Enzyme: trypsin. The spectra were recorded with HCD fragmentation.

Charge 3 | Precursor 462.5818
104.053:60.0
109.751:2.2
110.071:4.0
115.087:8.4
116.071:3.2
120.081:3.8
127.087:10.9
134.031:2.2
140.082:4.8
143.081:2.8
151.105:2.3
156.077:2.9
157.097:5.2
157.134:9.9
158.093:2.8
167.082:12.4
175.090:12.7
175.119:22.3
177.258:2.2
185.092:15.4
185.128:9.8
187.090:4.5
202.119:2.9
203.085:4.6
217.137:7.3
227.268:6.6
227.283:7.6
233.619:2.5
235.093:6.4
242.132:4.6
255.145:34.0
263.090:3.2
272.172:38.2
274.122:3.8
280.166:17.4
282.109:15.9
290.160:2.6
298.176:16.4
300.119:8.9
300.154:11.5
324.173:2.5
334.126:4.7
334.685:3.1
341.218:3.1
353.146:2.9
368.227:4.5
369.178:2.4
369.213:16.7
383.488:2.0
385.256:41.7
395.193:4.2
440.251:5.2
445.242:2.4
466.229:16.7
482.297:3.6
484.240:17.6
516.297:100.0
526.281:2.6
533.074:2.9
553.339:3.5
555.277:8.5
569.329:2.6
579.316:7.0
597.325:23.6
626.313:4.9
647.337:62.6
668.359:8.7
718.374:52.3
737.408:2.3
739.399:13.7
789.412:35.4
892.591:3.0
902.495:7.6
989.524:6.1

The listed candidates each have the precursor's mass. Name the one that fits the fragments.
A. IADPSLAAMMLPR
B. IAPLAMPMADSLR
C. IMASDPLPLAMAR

A, IADPSLAAMMLPR. Counting the matched b and y ions gives 16 for A, 3 for B and 1 for C.

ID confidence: firm
Ions assigned: y1 175.119, y2 272.172, y3 385.256, y4 516.297, y5 647.337, y5++ 324.173, y6 718.374, y7 789.412, y8 902.495, y9 989.524, b2 185.128, b3 300.154, b5 484.240, b6 597.325, b7 668.359, b8 739.399, y1-NH3 158.093, y2-NH3 255.145, y3-NH3 368.227, b5-H2O 466.229, b6-H2O 579.316, a2 157.134, a6 569.329, AA-CO internal 115.087, AA internal 143.081, PS-CO internal 157.097, PS-H2O internal 167.082, AM-CO internal 175.090, PS internal 185.092, AM internal 203.085, MM-CO internal 235.093, MM internal 263.090, AAM internal 274.122, PSL-H2O internal 280.166, DPS-H2O internal 282.109, PSL internal 298.176, DPS internal 300.119, AMM internal 334.126, PSLA internal 369.213, PSLAA internal 440.251, imm(M) 104.053